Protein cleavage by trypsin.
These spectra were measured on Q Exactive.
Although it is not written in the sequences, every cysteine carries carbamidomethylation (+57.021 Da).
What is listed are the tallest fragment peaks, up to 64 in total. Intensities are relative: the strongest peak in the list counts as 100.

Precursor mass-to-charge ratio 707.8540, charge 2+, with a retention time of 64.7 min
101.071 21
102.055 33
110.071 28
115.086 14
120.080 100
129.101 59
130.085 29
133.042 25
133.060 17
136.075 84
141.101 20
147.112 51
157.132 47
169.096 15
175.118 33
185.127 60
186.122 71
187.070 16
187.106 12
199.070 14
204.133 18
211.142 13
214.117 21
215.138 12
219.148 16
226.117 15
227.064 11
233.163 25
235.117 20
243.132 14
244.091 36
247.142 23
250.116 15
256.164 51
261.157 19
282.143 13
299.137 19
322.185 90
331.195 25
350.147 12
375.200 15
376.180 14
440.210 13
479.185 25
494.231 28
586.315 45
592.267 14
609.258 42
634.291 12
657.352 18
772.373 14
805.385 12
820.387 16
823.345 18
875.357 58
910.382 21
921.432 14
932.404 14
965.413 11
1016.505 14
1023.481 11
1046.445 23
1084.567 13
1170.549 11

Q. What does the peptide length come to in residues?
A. Number of residues: 13.

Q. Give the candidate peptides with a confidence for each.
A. ALALNCDAPLNDK (high, 99%)

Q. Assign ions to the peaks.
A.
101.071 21 ?
102.055 33 ?
110.071 28 ?
115.086 14 ?
120.080 100 ?
129.101 59 y1-H2O+
130.085 29 y1-NH3+
133.042 25 immonium C(cam)
133.060 17 ?
136.075 84 ?
141.101 20 ?
147.112 51 y1+
157.132 47 a2+
169.096 15 ?
175.118 33 ?
185.127 60 b2+
186.122 71 ?
187.070 16 ?
187.106 12 ?
199.070 14 ?
204.133 18 ?
211.142 13 ?
214.117 21 ?
215.138 12 ?
219.148 16 ?
226.117 15 ?
227.064 11 ?
233.163 25 ?
235.117 20 ?
243.132 14 ?
244.091 36 ?
247.142 23 ?
250.116 15 ?
256.164 51 b3+
261.157 19 ?
282.143 13 ?
299.137 19 ?
322.185 90 ?
331.195 25 ?
350.147 12 ?
375.200 15 ?
376.180 14 y3+
440.210 13 internal PLND
479.185 25 ?
494.231 28 ?
586.315 45 y5+
592.267 14 ?
609.258 42 ?
634.291 12 ?
657.352 18 y6+
772.373 14 y7+
805.385 12 ?
820.387 16 ?
823.345 18 ?
875.357 58 ?
910.382 21 ?
921.432 14 ?
932.404 14 y8+
965.413 11 ?
1016.505 14 ?
1023.481 11 ?
1046.445 23 y9+
1084.567 13 ?
1170.549 11 ?
Further peaks fit a co-eluting peptide: NVPHEDICEDSDVDGDFR [z=3] - 175.118 = y1+; 214.117 = b2+; 322.185 = y2+; 494.231 = y4+; 609.258 = y5+; 910.382 = y8+; 965.413 = b8+